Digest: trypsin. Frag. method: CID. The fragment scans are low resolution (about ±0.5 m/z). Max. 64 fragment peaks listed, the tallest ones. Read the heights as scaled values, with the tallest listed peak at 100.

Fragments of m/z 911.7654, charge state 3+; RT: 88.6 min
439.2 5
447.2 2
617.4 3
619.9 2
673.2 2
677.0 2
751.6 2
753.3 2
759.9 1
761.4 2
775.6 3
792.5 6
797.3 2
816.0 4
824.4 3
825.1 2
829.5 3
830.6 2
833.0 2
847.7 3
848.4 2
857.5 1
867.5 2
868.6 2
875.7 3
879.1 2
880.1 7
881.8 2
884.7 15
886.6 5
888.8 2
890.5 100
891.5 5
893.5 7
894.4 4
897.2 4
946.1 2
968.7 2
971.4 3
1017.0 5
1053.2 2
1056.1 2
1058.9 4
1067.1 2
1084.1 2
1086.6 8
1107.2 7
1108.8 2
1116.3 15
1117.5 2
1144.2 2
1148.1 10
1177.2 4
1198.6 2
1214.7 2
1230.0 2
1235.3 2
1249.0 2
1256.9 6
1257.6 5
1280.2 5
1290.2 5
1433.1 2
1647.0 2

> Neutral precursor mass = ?
In daltons, 2732.274, from (m/z − 1.00728) × 3.

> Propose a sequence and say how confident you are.
#1 (tmt)-SGENPEQDEAQK(tmt)NFM(ox)DTYR	high, 99%

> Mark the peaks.
439.2: y(3)
824.4: y(11)++
1058.9: y(15)++
1116.3: y(16)++
617.4: b(4)
971.4: b(7)
1086.6: b(8)
886.6: b(12)++
1017.0: b(14)++
1148.1: b(16)++
1280.2: b(18)++
1107.2: y(16)-H2O++

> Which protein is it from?
Sterol O-acyltransferase 1 (Soat1, Q61263), residues 10 to 28.